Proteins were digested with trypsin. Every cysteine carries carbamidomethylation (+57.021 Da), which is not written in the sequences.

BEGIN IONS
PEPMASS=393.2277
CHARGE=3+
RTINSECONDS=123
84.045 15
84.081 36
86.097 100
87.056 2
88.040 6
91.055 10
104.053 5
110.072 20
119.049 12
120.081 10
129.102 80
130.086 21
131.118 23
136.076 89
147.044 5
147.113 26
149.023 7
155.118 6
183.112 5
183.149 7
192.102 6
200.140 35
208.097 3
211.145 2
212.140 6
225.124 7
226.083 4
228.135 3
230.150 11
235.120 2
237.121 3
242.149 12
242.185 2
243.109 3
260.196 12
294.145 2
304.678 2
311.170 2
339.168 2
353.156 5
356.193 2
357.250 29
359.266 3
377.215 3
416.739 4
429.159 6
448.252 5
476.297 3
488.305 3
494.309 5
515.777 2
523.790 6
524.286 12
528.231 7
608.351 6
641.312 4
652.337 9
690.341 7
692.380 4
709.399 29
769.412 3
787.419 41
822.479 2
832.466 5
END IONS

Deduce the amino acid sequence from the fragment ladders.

The neutral mass calculated from the precursor m/z 393.2277 and charge 3+ is 1176.661 Da.

The y series is read from the C-terminus and starts from water plus a proton (19.018):
y1 147.113: +128.095 = K
y2 260.196: +113.083 = L/I
y3 357.250: +97.054 = P
y4 494.309: +137.059 = H
y5 608.351: +114.042 = N
y6 709.399: +101.048 = T
y7 822.479: +113.080 = L/I
Remaining mass between the last y ion and MH+: 355.19 = a gap (residues unknown)

b ions: N-terminus first, starting mass one proton (1.007):
b2 242.149: +241.142 = a gap that fits L/I + Q (order open)
b3 356.193: +114.044 = N

Combined: [241.142 Da]NLTNHPLK. These steps give only the mass of each gap. Leu and Ile weigh the same, so both are written L.

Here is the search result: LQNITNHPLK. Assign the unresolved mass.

241.142 = LQ (calculated 241.143)
Calculated mass 1176.662 Da; observed 1176.661 Da.

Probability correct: 0.99
Annotation:
imm(Q-17) 84.045
imm(K-17) 84.081
imm(L/I) 86.097
imm(N) 87.056
imm(H) 110.072
y1-18 129.102
y1-17 130.086
y1 147.113
b2-17 225.124
b2 242.149
y2-18 242.185
y2 260.196
y5(2+) 304.678
b3-17 339.168
internal-TNH 353.156
b3 356.193
y3 357.250
y4-18 476.297
y4 494.309
y9-18(2+) 523.790
y9-17(2+) 524.286
y5 608.351
y6 709.399
y7 822.479